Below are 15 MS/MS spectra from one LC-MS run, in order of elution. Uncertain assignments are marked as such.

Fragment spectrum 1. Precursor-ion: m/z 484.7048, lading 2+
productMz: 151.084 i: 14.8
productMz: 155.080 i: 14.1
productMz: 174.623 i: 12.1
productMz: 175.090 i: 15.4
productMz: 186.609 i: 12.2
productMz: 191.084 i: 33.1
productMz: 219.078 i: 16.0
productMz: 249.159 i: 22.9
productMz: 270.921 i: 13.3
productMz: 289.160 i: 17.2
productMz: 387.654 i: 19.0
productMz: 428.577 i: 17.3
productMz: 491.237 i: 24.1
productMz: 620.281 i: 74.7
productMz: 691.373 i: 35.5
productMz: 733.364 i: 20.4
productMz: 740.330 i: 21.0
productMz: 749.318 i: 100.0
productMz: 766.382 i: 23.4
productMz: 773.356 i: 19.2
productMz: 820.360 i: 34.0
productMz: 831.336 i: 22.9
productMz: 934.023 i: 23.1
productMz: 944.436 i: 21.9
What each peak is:
| m/z | ion |
|---|---|
| 155.080 | b2-CH4SO |
| 191.084 | a2 |
| 219.078 | b2 |
| 289.160 | y2 |
| 491.237 | y4 |
| 620.281 | y5 |
| 749.318 | y6 |
| 820.360 | y7 |
Top candidate: M(ox)AEEAMNR with an M+1 precursor
Probability correct: 99%
Molecular formula: C36H62N12O15S2

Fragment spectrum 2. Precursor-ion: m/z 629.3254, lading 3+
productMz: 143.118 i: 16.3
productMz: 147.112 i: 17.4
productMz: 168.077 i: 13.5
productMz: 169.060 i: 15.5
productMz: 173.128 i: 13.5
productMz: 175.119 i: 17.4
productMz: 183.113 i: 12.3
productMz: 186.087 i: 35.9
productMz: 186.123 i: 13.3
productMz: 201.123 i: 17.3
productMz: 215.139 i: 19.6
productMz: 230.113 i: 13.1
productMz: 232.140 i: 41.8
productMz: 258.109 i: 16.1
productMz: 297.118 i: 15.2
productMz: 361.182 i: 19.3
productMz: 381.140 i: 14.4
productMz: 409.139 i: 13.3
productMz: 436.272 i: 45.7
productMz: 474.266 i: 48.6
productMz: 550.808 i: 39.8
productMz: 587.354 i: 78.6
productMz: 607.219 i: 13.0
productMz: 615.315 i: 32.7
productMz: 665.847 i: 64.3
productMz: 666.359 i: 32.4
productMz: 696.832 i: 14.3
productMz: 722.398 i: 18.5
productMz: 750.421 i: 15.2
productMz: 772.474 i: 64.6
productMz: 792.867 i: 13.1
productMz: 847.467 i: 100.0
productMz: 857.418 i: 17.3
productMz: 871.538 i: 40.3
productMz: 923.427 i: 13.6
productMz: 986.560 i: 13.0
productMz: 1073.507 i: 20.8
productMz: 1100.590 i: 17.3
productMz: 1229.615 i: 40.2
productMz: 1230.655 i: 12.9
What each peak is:
| m/z | ion |
|---|---|
| 168.077 | b2-H2O |
| 169.060 | b2-NH3 |
| 175.119 | y1 |
| 186.087 | b2 |
| 215.139 | internal IT |
| 230.113 | internal QE-CO |
| 232.140 | y2 |
| 258.109 | internal QE |
| 297.118 | b3-NH3 |
| 361.182 | y3 |
| 436.272 | y7²⁺ |
| 474.266 | y4 |
| 550.808 | y9²⁺ |
| 587.354 | y5 |
| 665.847 | y11²⁺ |
| 722.398 | y12²⁺ |
| 772.474 | y6 |
| 871.538 | y7 |
| 986.560 | y8 |
| 1100.590 | y9 |
Top candidate: ANQEITENDVK(cam)IIEGR
Probability correct: 90%
Molecular formula: C78H132N24O30; Error: +0.1 ppm; Protein match: DNA-directed RNA polymerase subunit beta' (rpoC, Q6MJ10)

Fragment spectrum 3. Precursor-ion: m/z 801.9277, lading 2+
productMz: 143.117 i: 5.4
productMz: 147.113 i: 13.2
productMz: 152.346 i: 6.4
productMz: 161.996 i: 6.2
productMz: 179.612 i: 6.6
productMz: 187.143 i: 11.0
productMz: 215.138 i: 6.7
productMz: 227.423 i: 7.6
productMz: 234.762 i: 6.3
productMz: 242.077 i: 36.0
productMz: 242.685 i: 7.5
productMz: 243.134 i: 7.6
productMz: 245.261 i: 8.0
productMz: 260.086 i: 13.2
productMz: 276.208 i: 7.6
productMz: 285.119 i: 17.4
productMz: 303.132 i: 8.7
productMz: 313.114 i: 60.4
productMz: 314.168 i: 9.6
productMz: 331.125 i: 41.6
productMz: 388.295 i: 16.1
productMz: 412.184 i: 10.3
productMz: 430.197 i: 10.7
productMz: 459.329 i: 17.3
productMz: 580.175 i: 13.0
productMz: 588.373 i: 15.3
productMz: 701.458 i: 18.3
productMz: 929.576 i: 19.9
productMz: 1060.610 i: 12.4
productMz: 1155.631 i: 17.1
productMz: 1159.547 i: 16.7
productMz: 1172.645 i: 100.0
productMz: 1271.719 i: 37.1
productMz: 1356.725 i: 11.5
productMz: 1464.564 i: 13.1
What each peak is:
| m/z | ion |
|---|---|
| 147.113 | y1 |
| 215.138 | internal IE-CO |
| 242.077 | b3-H2O |
| 243.134 | internal IE |
| 260.086 | b3 |
| 303.132 | a4 |
| 313.114 | b4-H2O |
| 331.125 | b4 |
| 388.295 | y3 |
| 412.184 | b5-H2O |
| 430.197 | b5 |
| 459.329 | y4 |
| 588.373 | y5 |
| 701.458 | y6 |
| 929.576 | y8 |
| 1155.631 | y10-NH3 |
| 1172.645 | y10 |
| 1271.719 | y11 |
Top candidate: GDSAVNEEVIEALKK with an M+1 precursor
Probability correct: 99%
Molecular formula: C68H116N18O26

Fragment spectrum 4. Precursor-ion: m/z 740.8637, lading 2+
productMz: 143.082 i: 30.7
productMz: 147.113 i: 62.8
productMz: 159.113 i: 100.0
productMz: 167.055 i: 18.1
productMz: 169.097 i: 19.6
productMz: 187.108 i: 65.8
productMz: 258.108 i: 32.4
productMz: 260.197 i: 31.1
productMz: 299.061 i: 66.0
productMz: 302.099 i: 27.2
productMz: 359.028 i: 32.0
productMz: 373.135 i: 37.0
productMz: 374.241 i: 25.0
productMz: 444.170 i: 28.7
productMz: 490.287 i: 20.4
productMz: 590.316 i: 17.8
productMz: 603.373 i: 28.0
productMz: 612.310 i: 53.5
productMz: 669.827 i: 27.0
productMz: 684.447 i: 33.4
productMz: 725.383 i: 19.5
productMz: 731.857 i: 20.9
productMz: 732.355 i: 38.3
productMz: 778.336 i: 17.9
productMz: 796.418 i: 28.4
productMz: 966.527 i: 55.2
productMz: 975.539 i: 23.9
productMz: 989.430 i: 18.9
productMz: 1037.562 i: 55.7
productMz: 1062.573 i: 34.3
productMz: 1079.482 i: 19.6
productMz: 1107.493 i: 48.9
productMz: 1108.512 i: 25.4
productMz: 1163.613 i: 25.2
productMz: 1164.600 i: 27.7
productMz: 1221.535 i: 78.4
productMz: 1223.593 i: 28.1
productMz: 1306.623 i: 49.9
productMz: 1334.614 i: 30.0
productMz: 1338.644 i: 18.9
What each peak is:
| m/z | ion |
|---|---|
| 143.082 | b2 |
| 147.113 | y1 |
| 258.108 | b3 |
| 260.197 | y2 |
| 302.099 | internal ADD |
| 373.135 | b4 |
| 374.241 | y3 |
| 444.170 | b5 |
| 612.310 | y12²⁺ |
| 669.827 | y13²⁺ |
| 725.383 | y6 |
| 731.857 | p-H2O²⁺ |
| 732.355 | p-NH3²⁺ |
| 796.418 | y7 |
| 966.527 | y9 |
| 1037.562 | y10 |
| 1107.493 | b12 |
| 1221.535 | b13 |
| 1306.623 | a14 |
| 1334.614 | b14 |
| 1338.644 | y13 |
Top candidate: AADDAAGLAISENLK and a sodium ion in place of a proton (+21.982 Da), position not fixed by the fragments
Probability correct: 90%

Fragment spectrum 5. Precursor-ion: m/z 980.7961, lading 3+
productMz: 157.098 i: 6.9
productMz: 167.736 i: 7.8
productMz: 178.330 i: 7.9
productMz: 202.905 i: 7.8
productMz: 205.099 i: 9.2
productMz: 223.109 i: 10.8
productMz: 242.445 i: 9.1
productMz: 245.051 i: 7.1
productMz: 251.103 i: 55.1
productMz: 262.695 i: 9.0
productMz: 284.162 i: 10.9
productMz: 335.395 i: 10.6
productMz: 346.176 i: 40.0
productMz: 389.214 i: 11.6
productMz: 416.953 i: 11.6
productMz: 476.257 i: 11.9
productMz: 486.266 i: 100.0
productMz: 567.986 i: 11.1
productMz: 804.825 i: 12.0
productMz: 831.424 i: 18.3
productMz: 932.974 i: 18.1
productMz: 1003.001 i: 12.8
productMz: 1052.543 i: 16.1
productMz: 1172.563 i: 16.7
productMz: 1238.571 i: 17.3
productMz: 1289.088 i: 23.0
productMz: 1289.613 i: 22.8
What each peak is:
| m/z | ion |
|---|---|
| 223.109 | a2 |
| 251.103 | b2 |
| 346.176 | b3-H2O |
| 389.214 | y3 |
| 486.266 | y4 |
| 932.974 | y16²⁺ |
| 1052.543 | y9 |
| 1238.571 | y21²⁺ |
| 1289.088 | y22²⁺ |
Top candidate: YSITMDDSYSVQN(deam)FHVQSLTHPNQK
Probability correct: 40%
Not ruled out: YSITMDDSYSVQNFHVQSLTHPNQK with an M+1 precursor, probability 35%; YSITMDDSYSVQ(deam)NFHVQSLTHPNQK, probability 10%
Protein match: Uncharacterized protein (B9G79_01850, A0A1Z3N4I8)

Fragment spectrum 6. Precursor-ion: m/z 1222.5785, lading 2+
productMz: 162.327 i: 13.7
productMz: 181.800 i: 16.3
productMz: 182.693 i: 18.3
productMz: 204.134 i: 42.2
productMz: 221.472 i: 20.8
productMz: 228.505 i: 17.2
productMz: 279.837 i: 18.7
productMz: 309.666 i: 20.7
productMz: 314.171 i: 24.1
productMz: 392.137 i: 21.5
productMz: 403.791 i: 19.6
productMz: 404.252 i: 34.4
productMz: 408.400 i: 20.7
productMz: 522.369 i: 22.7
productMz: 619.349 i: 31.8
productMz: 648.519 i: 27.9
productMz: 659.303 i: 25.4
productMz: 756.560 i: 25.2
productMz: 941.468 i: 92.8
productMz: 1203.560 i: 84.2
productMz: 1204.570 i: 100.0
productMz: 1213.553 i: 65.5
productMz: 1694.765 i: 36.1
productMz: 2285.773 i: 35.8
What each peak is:
| m/z | ion |
|---|---|
| 204.134 | y2 |
| 314.171 | internal LAE |
| 404.252 | y4 |
| 619.349 | y6 |
| 941.468 | b8 |
| 1203.560 | b10 |
| 1204.570 | b10 iso1 |
| 1694.765 | b14 |
Top candidate: LRDQLAEDFDVNYDESQSIGK with an M+2 precursor
Probability correct: 90%
Molecular formula: C104H160N28O40; Protein match: Glycine--tRNA ligase (glyQS, Q6MNT9)

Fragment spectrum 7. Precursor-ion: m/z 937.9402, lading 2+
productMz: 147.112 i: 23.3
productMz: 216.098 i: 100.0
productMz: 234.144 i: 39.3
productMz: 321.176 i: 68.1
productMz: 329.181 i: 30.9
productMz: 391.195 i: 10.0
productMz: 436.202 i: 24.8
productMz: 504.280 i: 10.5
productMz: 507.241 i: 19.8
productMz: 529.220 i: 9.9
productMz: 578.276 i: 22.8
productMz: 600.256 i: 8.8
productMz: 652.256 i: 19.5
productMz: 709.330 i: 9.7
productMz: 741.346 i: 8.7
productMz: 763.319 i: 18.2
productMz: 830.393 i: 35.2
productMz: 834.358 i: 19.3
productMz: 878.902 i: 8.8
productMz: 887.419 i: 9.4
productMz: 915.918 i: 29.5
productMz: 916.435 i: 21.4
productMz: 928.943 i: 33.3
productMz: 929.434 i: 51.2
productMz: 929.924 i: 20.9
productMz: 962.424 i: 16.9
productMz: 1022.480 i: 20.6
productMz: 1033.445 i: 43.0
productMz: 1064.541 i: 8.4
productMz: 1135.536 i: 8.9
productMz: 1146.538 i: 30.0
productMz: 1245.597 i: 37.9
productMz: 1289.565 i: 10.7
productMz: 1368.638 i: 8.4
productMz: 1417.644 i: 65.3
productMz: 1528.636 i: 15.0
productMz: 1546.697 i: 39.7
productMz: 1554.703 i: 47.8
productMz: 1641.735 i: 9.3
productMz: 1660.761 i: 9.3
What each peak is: no ion series assigned
Top candidate: none found

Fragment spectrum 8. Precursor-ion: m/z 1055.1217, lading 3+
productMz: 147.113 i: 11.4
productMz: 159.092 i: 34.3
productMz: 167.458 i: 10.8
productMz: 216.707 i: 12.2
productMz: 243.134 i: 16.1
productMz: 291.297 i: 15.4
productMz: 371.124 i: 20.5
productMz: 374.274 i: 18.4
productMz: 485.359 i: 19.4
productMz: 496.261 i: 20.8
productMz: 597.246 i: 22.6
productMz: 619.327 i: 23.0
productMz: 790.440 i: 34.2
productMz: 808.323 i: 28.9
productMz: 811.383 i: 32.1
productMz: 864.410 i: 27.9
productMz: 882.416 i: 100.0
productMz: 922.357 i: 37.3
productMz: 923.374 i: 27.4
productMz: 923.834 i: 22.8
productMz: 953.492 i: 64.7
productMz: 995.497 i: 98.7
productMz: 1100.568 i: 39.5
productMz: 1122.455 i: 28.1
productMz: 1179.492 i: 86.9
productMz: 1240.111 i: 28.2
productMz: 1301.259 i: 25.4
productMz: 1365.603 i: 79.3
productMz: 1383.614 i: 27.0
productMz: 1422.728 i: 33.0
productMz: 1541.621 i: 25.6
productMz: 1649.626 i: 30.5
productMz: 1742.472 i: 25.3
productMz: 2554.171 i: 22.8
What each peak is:
| m/z | ion |
|---|---|
| 147.113 | y1 |
| 159.092 | Imm-W |
| 243.134 | internal IE |
| 808.323 | y7 |
| 811.383 | b7 |
| 864.410 | b8-H2O |
| 882.416 | b8 |
| 922.357 | y8 |
| 995.497 | b9 |
| 1122.455 | y10 |
| 1179.492 | y11 |
| 1365.603 | b13-H2O |
| 1383.614 | b13 |
| 1649.626 | y15-NH3 |
Top candidate: IAHEC(cam)VTAIDDGTIEN(deam)GWGSLNMDDEGNK with an M+1 precursor
Probability correct: 90%
Molecular formula: C130H200N36O52S2; Protein match: Zn-dependent protease (B9G79_13770, A0A1Z3NAS2)

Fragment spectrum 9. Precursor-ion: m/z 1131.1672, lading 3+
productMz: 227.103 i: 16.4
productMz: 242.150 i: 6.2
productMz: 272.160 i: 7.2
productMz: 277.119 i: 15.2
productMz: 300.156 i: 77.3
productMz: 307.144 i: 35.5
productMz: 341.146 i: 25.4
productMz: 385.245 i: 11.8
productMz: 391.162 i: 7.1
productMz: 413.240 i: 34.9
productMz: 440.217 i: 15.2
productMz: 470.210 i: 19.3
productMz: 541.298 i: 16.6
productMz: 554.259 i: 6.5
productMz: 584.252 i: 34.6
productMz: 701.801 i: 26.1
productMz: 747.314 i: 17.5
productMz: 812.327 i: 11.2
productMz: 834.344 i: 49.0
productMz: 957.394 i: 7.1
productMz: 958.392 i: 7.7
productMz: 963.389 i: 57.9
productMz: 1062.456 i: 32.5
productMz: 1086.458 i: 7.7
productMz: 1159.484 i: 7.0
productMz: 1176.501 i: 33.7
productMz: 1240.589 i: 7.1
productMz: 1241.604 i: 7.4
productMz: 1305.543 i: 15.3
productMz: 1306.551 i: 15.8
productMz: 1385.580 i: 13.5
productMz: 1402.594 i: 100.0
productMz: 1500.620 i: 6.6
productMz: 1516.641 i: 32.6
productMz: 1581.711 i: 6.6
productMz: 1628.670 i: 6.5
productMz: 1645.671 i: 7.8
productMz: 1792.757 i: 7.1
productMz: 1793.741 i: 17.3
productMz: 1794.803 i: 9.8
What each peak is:
| m/z | ion |
|---|---|
| 227.103 | internal PE |
| 242.150 | internal IQ |
| 272.160 | a3 |
| 277.119 | internal FE |
| 300.156 | b3 |
| 307.144 | y2 |
| 341.146 | internal ENP |
| 385.245 | a4 |
| 391.162 | internal FEN |
| 413.240 | b4 |
| 440.217 | internal PENV |
| 470.210 | y3 |
| 541.298 | b5 |
| 584.252 | y4 |
| 701.801 | y11²⁺ |
| 747.314 | y5 |
| 834.344 | y6 |
| 963.389 | y7 |
| 1062.456 | y8 |
| 1159.484 | y9-NH3 |
| 1176.501 | y9 |
| 1240.589 | b12 |
| 1241.604 | b12 iso1 |
| 1305.543 | y10 |
| 1306.551 | y10 iso1 |
| 1385.580 | y11-NH3 |
| 1402.594 | y11 |
| 1516.641 | y12 |
| 1645.671 | y13 |
| 1792.757 | y14 |
Top candidate: ADIIQGSQQNNAEEVFENPENVESYNYC(cam)K with an M+2 precursor
Probability correct: 95%
Molecular formula: C143H213N39O55S; Protein match: HD-GYP domain-containing protein (Bd1817, Q6MM30)

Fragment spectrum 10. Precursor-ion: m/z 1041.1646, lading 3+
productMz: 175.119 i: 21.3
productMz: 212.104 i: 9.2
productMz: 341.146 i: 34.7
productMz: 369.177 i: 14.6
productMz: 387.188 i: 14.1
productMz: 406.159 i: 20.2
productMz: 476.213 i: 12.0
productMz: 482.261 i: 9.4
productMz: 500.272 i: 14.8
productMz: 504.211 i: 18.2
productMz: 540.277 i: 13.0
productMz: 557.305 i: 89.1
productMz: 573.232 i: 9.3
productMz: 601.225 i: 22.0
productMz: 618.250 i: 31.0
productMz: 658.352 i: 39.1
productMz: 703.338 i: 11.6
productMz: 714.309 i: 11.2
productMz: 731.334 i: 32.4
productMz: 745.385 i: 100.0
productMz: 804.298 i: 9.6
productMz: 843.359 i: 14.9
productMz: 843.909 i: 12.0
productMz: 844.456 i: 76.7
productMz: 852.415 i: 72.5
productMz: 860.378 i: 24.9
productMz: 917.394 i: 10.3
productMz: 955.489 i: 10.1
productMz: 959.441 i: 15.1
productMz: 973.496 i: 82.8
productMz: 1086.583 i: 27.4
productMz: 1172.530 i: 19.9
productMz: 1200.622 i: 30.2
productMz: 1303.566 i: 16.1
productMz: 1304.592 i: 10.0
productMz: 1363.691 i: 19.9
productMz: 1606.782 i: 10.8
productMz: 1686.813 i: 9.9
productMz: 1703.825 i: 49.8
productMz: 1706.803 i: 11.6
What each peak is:
| m/z | ion |
|---|---|
| 175.119 | y1 |
| 212.104 | internal PGG |
| 341.146 | internal PGGE |
| 369.177 | b4-H2O |
| 387.188 | b4 |
| 482.261 | b5-H2O |
| 500.272 | b5 |
| 504.211 | internal PGGEY |
| 540.277 | y5-NH3 |
| 557.305 | y5 |
| 618.250 | internal PGGEYN |
| 658.352 | y6 |
| 745.385 | y7 |
| 843.909 | y16-NH3²⁺ |
| 844.456 | y8 |
| 852.415 | y16²⁺ |
| 955.489 | y9-H2O |
| 973.496 | y9 |
| 1086.583 | y10 |
| 1172.530 | b11 |
| 1200.622 | y11 |
| 1303.566 | b12 |
| 1363.691 | y12 |
| 1606.782 | y15 |
| 1686.813 | y16-NH3 |
| 1703.825 | y16 |
Top candidate: GLSEILDADEEMIPGGEYNLEVSTPGLDR with an M+2 precursor
Probability correct: 99%
Molecular formula: C133H211N33O51S; Protein match: Ribosome maturation factor RimP (rimP, Q6MMS8)

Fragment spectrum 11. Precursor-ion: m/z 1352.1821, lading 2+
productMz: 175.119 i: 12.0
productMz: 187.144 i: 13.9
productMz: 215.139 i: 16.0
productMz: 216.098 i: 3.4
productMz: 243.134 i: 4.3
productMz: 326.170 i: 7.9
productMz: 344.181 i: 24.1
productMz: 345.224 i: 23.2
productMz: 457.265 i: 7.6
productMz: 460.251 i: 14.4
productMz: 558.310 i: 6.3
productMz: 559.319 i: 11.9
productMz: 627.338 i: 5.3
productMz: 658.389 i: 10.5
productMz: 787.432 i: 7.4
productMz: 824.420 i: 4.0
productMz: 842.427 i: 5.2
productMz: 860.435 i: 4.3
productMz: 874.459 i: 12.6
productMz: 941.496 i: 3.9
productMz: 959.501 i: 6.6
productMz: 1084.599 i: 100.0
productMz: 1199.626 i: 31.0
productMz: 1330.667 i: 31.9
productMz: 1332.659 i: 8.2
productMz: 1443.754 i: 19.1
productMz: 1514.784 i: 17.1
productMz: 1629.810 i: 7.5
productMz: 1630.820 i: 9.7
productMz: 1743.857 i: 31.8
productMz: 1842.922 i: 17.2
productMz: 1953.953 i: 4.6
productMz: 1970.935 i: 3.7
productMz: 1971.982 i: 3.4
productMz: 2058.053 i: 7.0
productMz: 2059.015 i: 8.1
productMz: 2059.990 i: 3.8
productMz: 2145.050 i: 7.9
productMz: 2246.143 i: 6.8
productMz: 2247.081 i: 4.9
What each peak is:
| m/z | ion |
|---|---|
| 175.119 | y1 |
| 187.144 | a2 |
| 215.139 | b2 |
| 216.098 | internal SQ |
| 243.134 | internal IE |
| 326.170 | b3-H2O |
| 344.181 | b3 |
| 345.224 | y3 |
| 457.265 | b4 |
| 460.251 | y4 |
| 558.310 | b5 |
| 559.319 | y5 |
| 627.338 | b6-H2O |
| 658.389 | y6 |
| 787.432 | y7 |
| 842.427 | b8-H2O |
| 860.435 | b8 |
| 874.459 | y8 |
| 941.496 | b9-H2O |
| 959.501 | b9 |
| 1084.599 | y10 |
| 1199.626 | y11 |
| 1330.667 | y12 |
| 1443.754 | y13 |
| 1514.784 | y14 |
| 1629.810 | y15 |
| 1630.820 | y15 iso1 |
| 1743.857 | y16 |
| 1842.922 | y17 |
| 1953.953 | y18-NH3 |
| 2145.050 | y20 |
Top candidate: TIEITSSQVNDALMDPLSEVVDAVR with an M+1 precursor
Probability correct: 99%
Molecular formula: C114H192N30O43S; Protein match: Cell shape-determining protein MreB (mreB, A0A150WCL3)

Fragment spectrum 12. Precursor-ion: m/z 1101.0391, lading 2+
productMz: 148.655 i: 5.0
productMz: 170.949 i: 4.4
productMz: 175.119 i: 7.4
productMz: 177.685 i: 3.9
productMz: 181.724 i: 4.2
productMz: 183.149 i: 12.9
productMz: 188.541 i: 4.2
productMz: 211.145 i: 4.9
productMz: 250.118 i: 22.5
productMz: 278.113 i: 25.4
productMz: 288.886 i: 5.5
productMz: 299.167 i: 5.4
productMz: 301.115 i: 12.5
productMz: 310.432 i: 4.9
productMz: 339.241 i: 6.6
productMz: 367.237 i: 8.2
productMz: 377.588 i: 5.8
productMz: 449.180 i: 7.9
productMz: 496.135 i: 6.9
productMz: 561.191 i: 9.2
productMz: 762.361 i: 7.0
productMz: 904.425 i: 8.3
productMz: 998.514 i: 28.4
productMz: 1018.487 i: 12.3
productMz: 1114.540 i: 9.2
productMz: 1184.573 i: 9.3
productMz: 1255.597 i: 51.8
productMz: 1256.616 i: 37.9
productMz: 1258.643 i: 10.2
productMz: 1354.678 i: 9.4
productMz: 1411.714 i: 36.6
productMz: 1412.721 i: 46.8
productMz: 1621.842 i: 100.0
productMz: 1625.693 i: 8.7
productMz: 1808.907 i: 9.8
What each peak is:
| m/z | ion |
|---|---|
| 175.119 | y1 |
| 183.149 | internal PI-CO |
| 211.145 | internal PI |
| 250.118 | a2 |
| 278.113 | b2 |
| 301.115 | internal NGE |
| 449.180 | b4 |
| 561.191 | b5-NH3 |
| 998.514 | y8 |
| 1184.573 | y10 |
| 1255.597 | y11 |
| 1354.678 | y12 |
| 1411.714 | y13 |
| 1412.721 | y13 iso1 |
| 1621.842 | y15 |
Top candidate: NYNGEPIGVAADSIFLMMTR with an M+2 precursor
Probability correct: 90%
Molecular formula: C96H151N25O30S2

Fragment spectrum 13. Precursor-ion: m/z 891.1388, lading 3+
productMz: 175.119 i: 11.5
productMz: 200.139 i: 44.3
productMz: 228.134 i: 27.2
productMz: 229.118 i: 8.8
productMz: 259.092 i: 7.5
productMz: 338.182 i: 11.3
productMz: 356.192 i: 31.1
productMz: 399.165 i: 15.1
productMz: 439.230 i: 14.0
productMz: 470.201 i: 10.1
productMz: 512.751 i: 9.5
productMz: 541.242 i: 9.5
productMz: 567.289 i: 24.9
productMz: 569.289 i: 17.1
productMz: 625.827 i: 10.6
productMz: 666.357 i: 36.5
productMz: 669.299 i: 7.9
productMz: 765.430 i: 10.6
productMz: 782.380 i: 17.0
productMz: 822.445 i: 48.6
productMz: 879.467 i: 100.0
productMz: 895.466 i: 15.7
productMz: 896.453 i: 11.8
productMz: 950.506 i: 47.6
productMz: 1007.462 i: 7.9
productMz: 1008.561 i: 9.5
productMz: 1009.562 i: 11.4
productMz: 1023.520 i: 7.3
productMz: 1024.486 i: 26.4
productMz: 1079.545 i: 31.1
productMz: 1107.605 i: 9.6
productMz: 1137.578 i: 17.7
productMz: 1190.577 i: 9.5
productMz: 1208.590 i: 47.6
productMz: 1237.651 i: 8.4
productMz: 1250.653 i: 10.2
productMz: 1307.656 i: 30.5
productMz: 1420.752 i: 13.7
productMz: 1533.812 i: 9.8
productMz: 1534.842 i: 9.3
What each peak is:
| m/z | ion |
|---|---|
| 175.119 | y1 |
| 200.139 | a2 |
| 228.134 | b2 |
| 229.118 | internal VE |
| 259.092 | internal EE |
| 338.182 | y2 |
| 356.192 | b3 |
| 399.165 | internal PWD |
| 439.230 | y3 |
| 470.201 | internal PWDA |
| 541.242 | internal PWDAA |
| 567.289 | y4 |
| 666.357 | y5 |
| 765.430 | y6 |
| 822.445 | y7 |
| 879.467 | y8 |
| 950.506 | y9 |
| 1007.462 | b10-NH3 |
| 1024.486 | b10 |
| 1079.545 | y10 |
| 1137.578 | b11 |
| 1190.577 | y11-H2O |
| 1208.590 | y11 |
| 1250.653 | b12 |
| 1307.656 | y12 |
| 1420.752 | y13 |
| 1533.812 | y14 |
Top candidate: NIQPWDAAAGILLVEEAGGVVQTYR with an M+1 precursor
Probability correct: 99%
Molecular formula: C120H188N32O37; Protein match: Inositol-1-monophosphatase (B9G79_02775, A0A1Z3N521)

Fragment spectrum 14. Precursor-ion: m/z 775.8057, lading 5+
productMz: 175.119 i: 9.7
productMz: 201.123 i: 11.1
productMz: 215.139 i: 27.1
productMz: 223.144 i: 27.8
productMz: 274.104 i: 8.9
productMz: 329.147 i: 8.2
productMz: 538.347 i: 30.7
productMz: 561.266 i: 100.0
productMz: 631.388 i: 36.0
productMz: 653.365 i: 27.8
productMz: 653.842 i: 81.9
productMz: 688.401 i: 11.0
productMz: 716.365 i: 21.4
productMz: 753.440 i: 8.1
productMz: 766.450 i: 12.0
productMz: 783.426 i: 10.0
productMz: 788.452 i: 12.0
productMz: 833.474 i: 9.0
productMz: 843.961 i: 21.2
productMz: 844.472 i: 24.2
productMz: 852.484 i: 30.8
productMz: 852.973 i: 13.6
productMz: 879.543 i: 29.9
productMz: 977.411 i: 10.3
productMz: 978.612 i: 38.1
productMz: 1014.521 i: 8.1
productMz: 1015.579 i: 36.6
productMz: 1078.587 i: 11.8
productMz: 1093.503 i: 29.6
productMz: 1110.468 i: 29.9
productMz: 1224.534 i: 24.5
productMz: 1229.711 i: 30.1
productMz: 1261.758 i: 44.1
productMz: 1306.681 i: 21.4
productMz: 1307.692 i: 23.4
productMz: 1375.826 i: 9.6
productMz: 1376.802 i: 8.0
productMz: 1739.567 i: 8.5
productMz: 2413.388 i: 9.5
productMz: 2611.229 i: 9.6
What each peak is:
| m/z | ion |
|---|---|
| 175.119 | y1 |
| 201.123 | b2 |
| 274.104 | internal SDA |
| 329.147 | internal QAE |
| 538.347 | y4 |
| 631.388 | y11²⁺ |
| 653.365 | y5 |
| 688.401 | y12²⁺ |
| 716.365 | b7-H2O |
| 766.450 | y6 |
| 788.452 | y14²⁺ |
| 843.961 | y15-NH3²⁺ |
| 852.484 | y15²⁺ |
| 879.543 | y7 |
| 978.612 | y8 |
| 1261.758 | y11 |
| 1375.826 | y12 |
Top candidate: LSDAFTVVGEAEDAAHALQMIQAENPSVVLLDHLLR with an M+2 precursor
Probability correct: 90%
Molecular formula: C170H274N46O55S; Protein match: Two-component response regulator (Bd2139, Q6ML78)

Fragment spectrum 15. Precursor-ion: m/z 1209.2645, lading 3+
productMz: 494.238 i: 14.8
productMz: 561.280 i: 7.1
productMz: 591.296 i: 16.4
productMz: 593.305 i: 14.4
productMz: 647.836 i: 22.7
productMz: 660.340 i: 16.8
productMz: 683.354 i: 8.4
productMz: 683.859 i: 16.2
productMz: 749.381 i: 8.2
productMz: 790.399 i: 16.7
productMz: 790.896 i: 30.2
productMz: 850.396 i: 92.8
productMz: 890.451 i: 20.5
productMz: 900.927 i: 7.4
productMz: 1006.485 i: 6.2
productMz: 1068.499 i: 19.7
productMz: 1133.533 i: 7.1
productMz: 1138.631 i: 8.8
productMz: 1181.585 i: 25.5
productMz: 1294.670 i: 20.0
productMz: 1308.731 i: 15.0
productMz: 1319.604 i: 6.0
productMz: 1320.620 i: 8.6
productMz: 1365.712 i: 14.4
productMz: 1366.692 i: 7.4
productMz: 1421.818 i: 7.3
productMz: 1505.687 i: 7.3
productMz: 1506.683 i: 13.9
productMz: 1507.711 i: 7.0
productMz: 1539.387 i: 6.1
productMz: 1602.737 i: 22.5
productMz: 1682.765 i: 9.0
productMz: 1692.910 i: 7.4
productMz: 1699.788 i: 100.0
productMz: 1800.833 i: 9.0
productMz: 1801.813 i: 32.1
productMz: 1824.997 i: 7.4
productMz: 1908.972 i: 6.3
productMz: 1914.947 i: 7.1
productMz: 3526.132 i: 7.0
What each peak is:
| m/z | ion |
|---|---|
| 494.238 | b5 |
| 561.280 | y5 |
| 591.296 | b12²⁺ |
| 593.305 | b6 |
| 647.836 | b13²⁺ |
| 660.340 | y6 |
| 683.354 | b14²⁺ |
| 683.859 | b14²⁺ iso1 |
| 790.399 | b16-H2O²⁺ |
| 790.896 | b16-H2O²⁺ iso1 |
| 850.396 | y16²⁺ |
| 890.451 | y8 |
| 900.927 | y17²⁺ |
| 1068.499 | b11 |
| 1133.533 | y11 |
| 1181.585 | b12 |
| 1294.670 | b13 |
| 1319.604 | y12 |
| 1365.712 | b14 |
| 1505.687 | y14 |
| 1506.683 | y14 iso1 |
| 1602.737 | y15 |
| 1682.765 | y16-NH3 |
| 1699.788 | y16 |
| 1800.833 | y17 |
Top candidate: DHGALVTASTDLLAMTLLTPPGEWGADMVVGNSQR with an M+2 precursor
Probability correct: 90%
Molecular formula: C156H251N43O52S2; Protein match: Glycine dehydrogenase (decarboxylating) (gcvP, Q6MPZ6)

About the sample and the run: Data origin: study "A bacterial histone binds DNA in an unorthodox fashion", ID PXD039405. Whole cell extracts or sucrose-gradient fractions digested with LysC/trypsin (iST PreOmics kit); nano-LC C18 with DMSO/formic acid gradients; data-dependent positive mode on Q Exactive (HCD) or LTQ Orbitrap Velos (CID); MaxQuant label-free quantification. Experimental condition: organism: Bdellovibrio bacteriovorus; material: cells; extract: whole cell extract; method: Q Exactive, HCD, 120 min gradient. Digested with trypsin. Ions fragmented via HCD.